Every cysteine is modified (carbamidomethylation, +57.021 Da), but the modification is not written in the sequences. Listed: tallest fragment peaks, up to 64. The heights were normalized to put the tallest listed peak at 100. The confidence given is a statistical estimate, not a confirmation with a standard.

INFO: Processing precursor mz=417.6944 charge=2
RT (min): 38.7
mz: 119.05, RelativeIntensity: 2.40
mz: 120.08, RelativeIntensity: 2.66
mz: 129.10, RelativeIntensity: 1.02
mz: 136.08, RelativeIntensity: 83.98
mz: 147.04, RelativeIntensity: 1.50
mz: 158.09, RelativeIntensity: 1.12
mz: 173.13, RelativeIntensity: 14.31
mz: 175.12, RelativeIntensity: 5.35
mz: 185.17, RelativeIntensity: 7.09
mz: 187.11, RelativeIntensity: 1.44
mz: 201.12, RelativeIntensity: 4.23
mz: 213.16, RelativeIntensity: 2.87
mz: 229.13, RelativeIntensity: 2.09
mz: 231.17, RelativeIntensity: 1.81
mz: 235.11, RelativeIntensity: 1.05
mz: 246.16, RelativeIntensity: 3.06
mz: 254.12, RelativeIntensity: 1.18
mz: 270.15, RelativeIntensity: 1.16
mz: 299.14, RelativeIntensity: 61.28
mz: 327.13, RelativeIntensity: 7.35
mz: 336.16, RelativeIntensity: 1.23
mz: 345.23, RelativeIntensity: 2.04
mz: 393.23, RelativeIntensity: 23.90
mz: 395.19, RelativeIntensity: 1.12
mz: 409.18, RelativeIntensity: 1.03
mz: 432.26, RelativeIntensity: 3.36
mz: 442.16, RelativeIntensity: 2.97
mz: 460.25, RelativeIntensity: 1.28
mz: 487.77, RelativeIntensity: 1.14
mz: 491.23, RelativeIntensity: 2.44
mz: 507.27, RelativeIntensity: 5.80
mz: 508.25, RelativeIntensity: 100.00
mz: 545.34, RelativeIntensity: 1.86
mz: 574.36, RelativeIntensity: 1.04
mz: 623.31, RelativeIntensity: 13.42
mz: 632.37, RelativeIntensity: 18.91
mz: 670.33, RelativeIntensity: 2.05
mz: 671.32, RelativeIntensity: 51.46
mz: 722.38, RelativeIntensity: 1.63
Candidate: YYN(+0.98)FAR 0.99
Calculated monoisotopic mass: 833.3708 Da
Protein's organism: Homo sapiens
Neutral mass: 833.374 Da
Stretches of unproven order: none
Explained peaks: {"120.08": "F immonium", "136.08": "Y immonium", "158.09": "y1-NH3", "175.12": "y1", "229.13": "y2-NH3", "246.16": "y2", "299.14": "a2", "327.13": "b2", "336.16": "y5²⁺", "393.23": "y3", "409.18": "prec-NH3²⁺", "442.16": "b3", "491.23": "y4-NH3", "508.25": "y4", "671.32": "y5"}

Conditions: Material from Homo sapiens was analysed. Digestion protease: trypsin. Fragmented by HCD.